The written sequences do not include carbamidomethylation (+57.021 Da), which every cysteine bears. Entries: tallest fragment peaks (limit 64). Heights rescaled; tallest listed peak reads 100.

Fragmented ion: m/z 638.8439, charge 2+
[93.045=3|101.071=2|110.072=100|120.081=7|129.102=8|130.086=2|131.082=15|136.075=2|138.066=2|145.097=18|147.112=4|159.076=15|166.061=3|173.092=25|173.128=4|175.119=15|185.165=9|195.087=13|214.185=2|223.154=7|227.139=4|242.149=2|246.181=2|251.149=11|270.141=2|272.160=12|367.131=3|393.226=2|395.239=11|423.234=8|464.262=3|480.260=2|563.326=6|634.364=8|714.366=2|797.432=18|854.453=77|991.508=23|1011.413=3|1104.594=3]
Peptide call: TALHGYAVAFAR, 99%
Monoisotopic mass: 1275.6724 Da
Error: +0.7 ppm
Explained intensity: 79%
Bond coverage: 9 of 11
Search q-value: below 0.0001
Precursor neutral mass: 1275.673 Da
What each peak is: 110.07 = immonium H, 120.08 = immonium F, 136.08 = immonium Y, 145.10 = a2, 173.09 = b2, 175.12 = y1, 195.09 = internal HG, 223.15 = internal LH-CO, 242.15 = internal AVA, 251.15 = internal LH, 393.23 = y3, 395.24 = a4, 423.23 = b4, 464.26 = y4, 480.26 = b5, 563.33 = y5, 634.36 = y6, 714.37 = b7, 797.43 = y7, 854.45 = y8, 991.51 = y9, 1104.59 = y10

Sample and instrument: The sample is from Microbacterium sp. Sample details: strain: HG3. Enzymatic digestion was performed using trypsin. Instrument: Q Exactive HF.